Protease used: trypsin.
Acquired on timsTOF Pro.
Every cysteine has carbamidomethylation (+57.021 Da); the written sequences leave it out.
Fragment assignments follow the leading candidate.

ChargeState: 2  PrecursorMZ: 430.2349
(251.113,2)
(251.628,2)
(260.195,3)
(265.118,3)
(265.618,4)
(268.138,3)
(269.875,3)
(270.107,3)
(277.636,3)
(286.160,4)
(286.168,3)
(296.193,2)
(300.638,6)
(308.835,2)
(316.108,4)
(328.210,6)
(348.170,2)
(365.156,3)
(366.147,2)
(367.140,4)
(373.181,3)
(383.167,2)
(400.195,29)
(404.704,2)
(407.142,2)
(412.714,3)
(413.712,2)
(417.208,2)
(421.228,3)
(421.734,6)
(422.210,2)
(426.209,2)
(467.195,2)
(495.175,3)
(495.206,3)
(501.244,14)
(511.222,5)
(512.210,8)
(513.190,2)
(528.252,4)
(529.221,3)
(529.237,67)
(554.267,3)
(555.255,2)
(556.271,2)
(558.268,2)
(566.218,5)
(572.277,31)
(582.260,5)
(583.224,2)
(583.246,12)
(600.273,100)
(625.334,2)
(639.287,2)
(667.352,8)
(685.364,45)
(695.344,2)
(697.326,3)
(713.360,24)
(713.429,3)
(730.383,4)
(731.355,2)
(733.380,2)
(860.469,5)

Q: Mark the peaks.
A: y2 260.195, b3 400.195, b4 529.237, b4^2+ 265.118, b5 600.273, b5^2+ 300.638, b6 713.360, y5-17 558.268, b2-17 268.138, b3-17 383.167, b4-18 511.222, b4-17 512.210, b5-18 582.260, b5-17 583.246, b6-18 695.344, b6-18^2+ 348.170, a4 501.244, a5 572.277, a6 685.364, precursor-18^2+ 421.228

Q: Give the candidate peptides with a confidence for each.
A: QRDEALK (fairly high, 90%)

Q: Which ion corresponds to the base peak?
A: m/z 600.273 is identified as b5, representing the first 5 residues (QRDEA), charge 1+.

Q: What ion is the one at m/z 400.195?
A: The peak at m/z 400.195 comes from b3, that is, the first 3 residues (QRD), charge 1+.

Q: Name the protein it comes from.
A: Zinc metalloprotease (CCNA_03619, A0A0H3CCN8), residues 652 to 658.